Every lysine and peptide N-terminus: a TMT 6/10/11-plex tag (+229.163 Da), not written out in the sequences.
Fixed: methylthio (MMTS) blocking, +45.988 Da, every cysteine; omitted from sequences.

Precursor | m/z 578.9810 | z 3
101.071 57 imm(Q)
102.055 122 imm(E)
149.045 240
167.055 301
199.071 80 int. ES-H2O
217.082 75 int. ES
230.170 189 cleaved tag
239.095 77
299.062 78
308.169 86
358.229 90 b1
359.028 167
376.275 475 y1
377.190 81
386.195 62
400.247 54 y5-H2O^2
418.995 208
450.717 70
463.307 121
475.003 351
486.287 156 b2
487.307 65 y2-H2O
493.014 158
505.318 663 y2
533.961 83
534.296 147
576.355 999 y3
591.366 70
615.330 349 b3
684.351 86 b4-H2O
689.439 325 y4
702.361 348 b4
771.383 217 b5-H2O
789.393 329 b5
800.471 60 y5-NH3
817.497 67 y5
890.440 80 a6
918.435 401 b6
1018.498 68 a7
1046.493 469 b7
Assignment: QQESSEQLAEK
Estimated confidence: near certain
Chemical formula: C67[13C]8H125N17[15N]2O27 | Calculated mass: 1733.9201 Da | Mass error: +0.6 ppm | Protein: Supervillin (Svil, Q8K4L3) | Protein's organism: Mus musculus | Order taken from the database: none

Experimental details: Material from Mus musculus was analysed. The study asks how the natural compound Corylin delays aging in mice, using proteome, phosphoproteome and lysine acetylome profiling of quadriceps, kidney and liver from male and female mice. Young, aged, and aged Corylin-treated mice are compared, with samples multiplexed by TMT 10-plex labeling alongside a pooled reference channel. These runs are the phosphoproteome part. Experimental condition: strain: C57BL/6J; material: quadriceps muscle; extract: TiO2 phosphopeptide enrichment (acetyl-lysine flow-through); sex: female; mixed groups: young, aged, aged + Corylin, pooled reference. Peptides were generated by digestion with trypsin. Spectra were acquired on Orbitrap Fusion Lumos.